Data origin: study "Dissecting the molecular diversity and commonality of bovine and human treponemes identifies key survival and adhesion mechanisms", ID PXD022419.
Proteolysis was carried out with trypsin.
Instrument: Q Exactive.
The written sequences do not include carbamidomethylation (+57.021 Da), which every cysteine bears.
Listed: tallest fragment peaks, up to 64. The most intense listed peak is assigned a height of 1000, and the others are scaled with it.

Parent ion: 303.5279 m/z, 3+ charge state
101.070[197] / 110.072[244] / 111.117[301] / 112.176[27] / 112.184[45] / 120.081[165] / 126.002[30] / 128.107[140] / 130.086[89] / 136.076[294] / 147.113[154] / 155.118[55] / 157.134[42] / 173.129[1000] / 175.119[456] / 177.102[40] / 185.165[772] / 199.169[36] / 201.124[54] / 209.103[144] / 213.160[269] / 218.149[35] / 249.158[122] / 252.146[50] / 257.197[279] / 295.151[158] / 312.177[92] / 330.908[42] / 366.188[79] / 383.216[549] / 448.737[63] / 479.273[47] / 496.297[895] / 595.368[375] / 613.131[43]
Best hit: TVIVIAHR - 98%
Formula: C41H73N13O10
Matched intensity: 70%
Backbone bonds with an ion: 6 of 7
Precursor neutral mass: 907.562 Da
Order not fixed by the main ion series: T1-V2
Assigned peaks: {"y1": 175.119, "y2": 312.177, "y3": 383.216, "y4": 496.297, "y5": 595.368, "b2": 201.124, "y2-NH3": 295.151, "y3-NH3": 366.188, "y4-NH3": 479.273, "a2": 173.129, "internal VI-CO": 185.165, "internal AH": 209.103, "internal VI": 213.160, "Imm-H": 110.072}